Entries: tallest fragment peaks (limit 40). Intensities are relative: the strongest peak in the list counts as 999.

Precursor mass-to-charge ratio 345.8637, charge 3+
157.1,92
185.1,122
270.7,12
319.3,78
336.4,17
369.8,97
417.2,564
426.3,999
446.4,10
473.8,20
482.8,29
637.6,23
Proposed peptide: ALLTPHPMR
Confidence: 99%
Calculated monoisotopic mass: 1034.5695 Da
Mass error: -0.2 ppm
Explained intensity: 97%
What each peak is:
157.1,92 (a2 or y1-H2O)
185.1,122 (b2)
270.7,12 (unknown)
319.3,78 (y5++)
336.4,17 (unknown)
369.8,97 (y6++)
417.2,564 (y7-H2O++)
426.3,999 (y7++)
446.4,10 (unknown)
473.8,20 (unknown)
482.8,29 (y8++)
637.6,23 (y5)

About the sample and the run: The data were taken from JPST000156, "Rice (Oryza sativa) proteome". The sample derives from Oryza sativa. Sample details: material: undifferentiated cultured cells; extract: tryptic digest. The protease used was trypsin. Instrument for these spectra: LTQ Orbitrap. Low-resolution MS/MS; allow 0.5 m/z on fragment masses.